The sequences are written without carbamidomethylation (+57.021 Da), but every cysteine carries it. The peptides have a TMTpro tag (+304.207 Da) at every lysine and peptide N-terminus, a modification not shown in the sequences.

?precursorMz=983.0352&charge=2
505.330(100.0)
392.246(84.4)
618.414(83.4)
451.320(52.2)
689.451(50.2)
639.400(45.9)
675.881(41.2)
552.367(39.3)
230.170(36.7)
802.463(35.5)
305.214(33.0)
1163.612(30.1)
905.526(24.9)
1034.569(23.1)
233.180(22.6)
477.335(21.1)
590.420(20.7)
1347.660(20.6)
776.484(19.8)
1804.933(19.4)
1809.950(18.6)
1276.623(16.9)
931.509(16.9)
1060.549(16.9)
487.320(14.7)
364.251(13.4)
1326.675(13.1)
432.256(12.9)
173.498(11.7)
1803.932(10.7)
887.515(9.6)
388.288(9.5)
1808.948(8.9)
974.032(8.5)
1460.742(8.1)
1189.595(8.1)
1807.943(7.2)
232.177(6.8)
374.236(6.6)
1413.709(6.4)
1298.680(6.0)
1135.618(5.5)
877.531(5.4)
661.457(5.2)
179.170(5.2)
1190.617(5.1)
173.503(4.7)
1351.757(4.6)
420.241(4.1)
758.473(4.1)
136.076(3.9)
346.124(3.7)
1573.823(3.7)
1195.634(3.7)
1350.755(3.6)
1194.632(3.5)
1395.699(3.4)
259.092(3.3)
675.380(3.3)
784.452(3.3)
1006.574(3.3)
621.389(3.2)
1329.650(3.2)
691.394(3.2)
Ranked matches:
  SLIASEEEYSTK: confident, 99%
Modifications: only the fixed ones
Theoretical neutral mass: 1964.0599 Da
Matched intensity: 78%
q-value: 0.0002
Protein's organism: Rattus norvegicus
Measured neutral mass: 1964.056 Da
Residues whose order the peaks leave open: none
Ion assignments:
505.330: b2
392.246: b1
618.414: b3
451.320: y1
689.451: b4
639.400: y3
552.367: y2
802.463: y4
305.214: whole tag
1163.612: b8
905.526: b6
1034.569: b7
477.335: a2
590.420: a3
1347.660: y9
776.484: b5
1276.623: y8
931.509: y5
1060.549: y6
487.320: b2-H2O
364.251: a1
1326.675: b9
887.515: b6-H2O
974.032: precursor-H2O²⁺
1460.742: y10
1189.595: y7
1413.709: b10
1298.680: a9
1135.618: a8
877.531: a6
661.457: a4
758.473: b5-H2O
136.076: imm Y
346.124: internal-SEE
1573.823: y11
1395.699: b10-H2O
259.092: internal-EE
784.452: y4-H2O
1006.574: a7
621.389: y3-H2O
1329.650: y9-H2O

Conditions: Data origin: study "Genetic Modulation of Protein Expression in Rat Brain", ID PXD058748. Species of origin: Rattus norvegicus. Sample details: material: whole brain. Cleavage enzyme: trypsin. Fragmentation: HCD; instrument: Orbitrap Fusion.